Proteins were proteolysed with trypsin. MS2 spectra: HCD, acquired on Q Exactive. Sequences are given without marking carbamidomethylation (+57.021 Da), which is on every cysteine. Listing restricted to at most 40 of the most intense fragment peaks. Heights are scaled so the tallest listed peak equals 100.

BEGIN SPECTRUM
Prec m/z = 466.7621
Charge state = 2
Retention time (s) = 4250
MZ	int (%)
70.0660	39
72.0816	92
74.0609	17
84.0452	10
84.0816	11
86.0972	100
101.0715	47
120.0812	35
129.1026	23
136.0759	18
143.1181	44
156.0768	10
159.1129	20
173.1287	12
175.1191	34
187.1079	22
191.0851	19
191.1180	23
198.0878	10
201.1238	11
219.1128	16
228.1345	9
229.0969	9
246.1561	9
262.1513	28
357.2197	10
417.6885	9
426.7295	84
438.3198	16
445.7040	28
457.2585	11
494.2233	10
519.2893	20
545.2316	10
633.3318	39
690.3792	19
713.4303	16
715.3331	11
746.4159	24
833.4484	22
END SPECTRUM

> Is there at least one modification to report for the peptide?
No, none.

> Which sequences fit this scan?
VSLNSSAVR
Probability correct: 99%

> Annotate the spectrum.
175.1191 y1+, 519.2893 y5+, 633.3318 y6+, 746.4159 y7+, 833.4484 y8+, 187.1079 b2+, 159.1129 a2+, 72.0816 V immonium, 86.0972 L/I immonium

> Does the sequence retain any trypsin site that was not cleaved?
No.

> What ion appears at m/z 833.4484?
Peak m/z 833.4484 -> y8+: the last 8 residues (SLNSSAVR), charge 1+.

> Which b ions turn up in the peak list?
b2.

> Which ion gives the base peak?
The peak at m/z 86.0972 belongs to L/I immonium, i.e. the immonium ion of leucine or isoleucine.